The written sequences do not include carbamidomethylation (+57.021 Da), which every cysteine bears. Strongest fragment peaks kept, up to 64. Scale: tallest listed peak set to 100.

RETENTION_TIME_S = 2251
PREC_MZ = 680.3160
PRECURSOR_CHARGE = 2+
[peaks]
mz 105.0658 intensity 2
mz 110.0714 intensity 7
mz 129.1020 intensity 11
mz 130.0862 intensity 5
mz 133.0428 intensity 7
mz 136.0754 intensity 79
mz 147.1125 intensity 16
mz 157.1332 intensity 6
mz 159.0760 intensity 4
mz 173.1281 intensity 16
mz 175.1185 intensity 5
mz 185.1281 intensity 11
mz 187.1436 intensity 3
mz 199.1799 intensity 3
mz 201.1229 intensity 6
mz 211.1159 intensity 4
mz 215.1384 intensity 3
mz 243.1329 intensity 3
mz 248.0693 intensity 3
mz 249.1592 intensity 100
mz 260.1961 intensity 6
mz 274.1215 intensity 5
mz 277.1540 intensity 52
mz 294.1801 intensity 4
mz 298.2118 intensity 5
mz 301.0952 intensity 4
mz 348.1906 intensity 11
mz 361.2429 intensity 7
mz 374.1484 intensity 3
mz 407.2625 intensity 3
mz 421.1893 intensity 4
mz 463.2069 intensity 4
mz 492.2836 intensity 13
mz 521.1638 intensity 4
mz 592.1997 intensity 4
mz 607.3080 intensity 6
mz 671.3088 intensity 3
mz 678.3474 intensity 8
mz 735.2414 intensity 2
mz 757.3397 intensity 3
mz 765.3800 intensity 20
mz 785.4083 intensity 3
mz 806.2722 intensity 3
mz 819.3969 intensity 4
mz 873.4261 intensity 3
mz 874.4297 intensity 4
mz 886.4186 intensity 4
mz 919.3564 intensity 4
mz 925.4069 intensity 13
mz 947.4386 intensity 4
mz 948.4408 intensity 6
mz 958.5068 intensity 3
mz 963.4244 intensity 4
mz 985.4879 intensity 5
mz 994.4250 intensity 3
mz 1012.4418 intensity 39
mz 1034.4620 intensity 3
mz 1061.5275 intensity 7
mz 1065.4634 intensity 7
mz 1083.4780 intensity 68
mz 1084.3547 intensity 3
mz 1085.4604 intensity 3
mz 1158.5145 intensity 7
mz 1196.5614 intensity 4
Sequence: YLASCSADMTIK, very high
Chemical formula: C57H94N14O20S2; Intensity explained: 77%; Measured neutral mass: 1358.617 Da; Order taken from the database: none
Peak annotations: y1-H2O 129.1020, y1-NH3 130.0862, imm(C(cam)) 133.0428, imm(Y) 136.0754, y1 147.1125, internal LA-CO 157.1332, internal AS 159.0760, internal LA 185.1281, internal TI-CO 187.1436, internal TI 215.1384, internal SC 248.0693, a2 249.1592, y2 260.1961, b2 277.1540, b3 348.1906, y3 361.2429, y8²⁺ 463.2069, y4 492.2836, y5 607.3080, parent-H2O²⁺ 671.3088, y6 678.3474, y7 765.3800, y8 925.4069, y9-H2O 994.4250, y9 1012.4418, y10-H2O 1065.4634, y10 1083.4780, y11 1196.5614

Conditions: Taxon: Actinia fragacea. The sample: material: nematocysts; extract: SDT buffer protein extract, trypsin digest. The digesting enzyme was trypsin. Note that the instrument was Q Exactive HF.